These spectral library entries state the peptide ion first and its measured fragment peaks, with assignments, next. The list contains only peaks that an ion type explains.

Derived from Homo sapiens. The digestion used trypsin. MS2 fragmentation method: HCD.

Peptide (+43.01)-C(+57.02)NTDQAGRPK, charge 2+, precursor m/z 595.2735
```text
986.504   7667 y9
872.459   4651 y8
771.407   6992 y7
656.386   4935 y6
586.758   8988 parent-17(2+)
528.327   5687 y5
493.752   1745 y9(2+)
457.290   4343 y4
318.084   2004 b2
244.166   4914 y2
204.044   10000 b1
176.049   7081 a1
147.113   9633 y1
133.043   6436 immonium C(cam)
130.087   4890 y1-17
129.103   9846 y1-18
112.087   1105 immonium R-17
```
Certainty: 99%

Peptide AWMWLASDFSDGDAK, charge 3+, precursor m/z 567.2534
```text
1125.506   849 y11
1012.421   1860 y10
994.420   1225 y10-18
941.386   3013 y9
923.373   829 y9-18
854.351   2467 y8
759.369   735 b6
739.326   4821 y7
688.327   1613 b5
660.334   766 a5
592.258   9511 y6
575.245   1896 b4
505.227   3891 y5
502.250   1349 int(MWLA)
431.212   1330 int(MWL)
390.202   3810 y4
389.165   3384 b3
375.115   867 int(SDGD)
371.208   1341 int(WLA)
370.168   761 y7(2+)
318.128   3485 int(WM)
300.171   1165 int(WL)
290.133   2314 int(WM-28)
272.177   1517 int(WL-28)
258.124   7519 b2
235.108   2017 int(FS)
230.129   2804 a2
218.151   3903 y2
203.066   1868 int(SD)
201.124   6524 y2-17
187.087   4156 y4-17(2+)
175.071   727 int(SD-28)
159.092   4034 immonium W
147.113   1180 y1
129.103   5173 y1-18
120.081   10000 immonium F
```
Certainty: 99%

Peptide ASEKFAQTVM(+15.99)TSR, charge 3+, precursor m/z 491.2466
```text
1056.524   620 y9
992.522   484 y9-64
909.446   717 y8
863.430   1549 b8
845.425   1870 b8-18
762.383   1411 b7
710.354   2230 y6
700.850   750 y12(2+)
692.349   814 y6-18
691.847   707 y12-18(2+)
657.334   684 y11(2+)
648.334   527 y11-18(2+)
646.353   1724 y6-64
609.307   2571 y5
563.287   1019 b5
545.311   1680 y5-64
510.238   10000 y4
446.239   6782 y4-64
432.221   676 b8(2+)
423.215   1039 b8-18(2+)
363.201   2988 y3
305.158   794 y5(2+)
270.111   594 b3-18
262.153   748 y2
219.114   592 int(FA)
191.119   550 int(FA-28)
175.120   1313 y1
159.078   1390 b2
131.082   1178 a2
120.082   6167 immonium F
```
Certainty: 99%